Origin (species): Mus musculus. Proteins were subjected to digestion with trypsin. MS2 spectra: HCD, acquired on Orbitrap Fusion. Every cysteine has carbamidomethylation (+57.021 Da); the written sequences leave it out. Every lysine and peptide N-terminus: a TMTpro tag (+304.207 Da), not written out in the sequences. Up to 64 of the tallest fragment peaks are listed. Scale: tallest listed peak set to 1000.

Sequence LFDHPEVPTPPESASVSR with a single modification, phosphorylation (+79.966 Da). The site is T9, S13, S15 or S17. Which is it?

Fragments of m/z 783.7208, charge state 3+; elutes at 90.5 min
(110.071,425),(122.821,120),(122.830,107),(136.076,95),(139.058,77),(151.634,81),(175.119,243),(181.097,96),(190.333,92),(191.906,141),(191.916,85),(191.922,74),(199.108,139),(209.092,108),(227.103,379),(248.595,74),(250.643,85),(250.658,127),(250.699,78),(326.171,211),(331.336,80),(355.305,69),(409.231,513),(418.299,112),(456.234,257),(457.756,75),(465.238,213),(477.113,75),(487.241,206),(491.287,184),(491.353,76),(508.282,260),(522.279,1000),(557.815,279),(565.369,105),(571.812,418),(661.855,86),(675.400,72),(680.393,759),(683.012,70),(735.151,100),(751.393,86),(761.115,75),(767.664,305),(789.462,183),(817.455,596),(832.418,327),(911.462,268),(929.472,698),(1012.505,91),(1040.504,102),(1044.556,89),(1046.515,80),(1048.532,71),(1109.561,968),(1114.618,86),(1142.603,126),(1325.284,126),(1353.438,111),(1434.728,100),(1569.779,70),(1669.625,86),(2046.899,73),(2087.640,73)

Looking at y9^2 at 465.238, y8 at 832.418 and y9 at 929.472, the match is with T9, not with S13. The fragment evidence, y9^2 at 465.238, y8 at 832.418 and y9 at 929.472, agrees with T9 but not with S15. It is T9, and not S17, that fits y9^2 at 465.238, y8 at 832.418 and y9 at 929.472. The answer is T9, corresponding to LFDHPEVPT[+79.9663]PPESASVSR.

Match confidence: 99%
Identified fragments:
H immonium 110.071
y1 175.119
internal-PE-28 199.108
internal-PE-18 209.092
internal-PE 227.103
internal-PEV 326.171
b4^2 409.231
b1 418.299
y9-18^2 456.234
b5^2 457.756
y9^2 465.238
b6^2 522.279
b2 565.369
b7^2 571.812
b9-98^2 661.855
b3 680.393
a4 789.462
b4 817.455
y8 832.418
y9-18 911.462
y9 929.472
y10-98 1012.505
y11-98 1109.561
y14-98 1434.728